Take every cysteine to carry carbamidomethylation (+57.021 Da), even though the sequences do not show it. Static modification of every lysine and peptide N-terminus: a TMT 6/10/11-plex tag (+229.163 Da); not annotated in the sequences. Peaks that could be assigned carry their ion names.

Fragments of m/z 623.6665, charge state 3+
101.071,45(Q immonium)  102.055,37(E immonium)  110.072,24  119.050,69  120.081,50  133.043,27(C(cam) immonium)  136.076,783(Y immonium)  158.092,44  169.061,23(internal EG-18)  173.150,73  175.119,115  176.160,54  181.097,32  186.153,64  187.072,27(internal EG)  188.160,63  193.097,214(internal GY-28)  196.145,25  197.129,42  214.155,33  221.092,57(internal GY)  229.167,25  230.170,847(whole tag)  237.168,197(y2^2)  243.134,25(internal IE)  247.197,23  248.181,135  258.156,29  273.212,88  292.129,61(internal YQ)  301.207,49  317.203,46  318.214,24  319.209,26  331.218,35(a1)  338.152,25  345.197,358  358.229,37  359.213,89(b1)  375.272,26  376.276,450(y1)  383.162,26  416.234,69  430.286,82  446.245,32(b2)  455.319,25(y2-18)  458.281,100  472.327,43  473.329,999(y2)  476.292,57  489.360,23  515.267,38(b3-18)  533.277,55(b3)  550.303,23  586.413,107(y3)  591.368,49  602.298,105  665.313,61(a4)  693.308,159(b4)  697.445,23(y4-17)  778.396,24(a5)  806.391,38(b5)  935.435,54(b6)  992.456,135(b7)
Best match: ESSCIEGYQLPK
Confidence: near certain, 99%
Chemical formula: C76[13C]8H135N17[15N]2O26S | Calculated mass: 1867.9755 Da | Backbone bonds with an ion: 10 of 11 | Protein: 40S ribosomal protein S26 (EMIHUDRAFT_450720, R1E604) | Organism: Emiliania huxleyi | Residues the ladder does not order: Y8-Q9

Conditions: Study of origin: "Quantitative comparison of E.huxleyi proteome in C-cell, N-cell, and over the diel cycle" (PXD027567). Source organism: Emiliania huxleyi. Digestion: trypsin. Acquisition details: instrument Q Exactive HF, fragmentation HCD.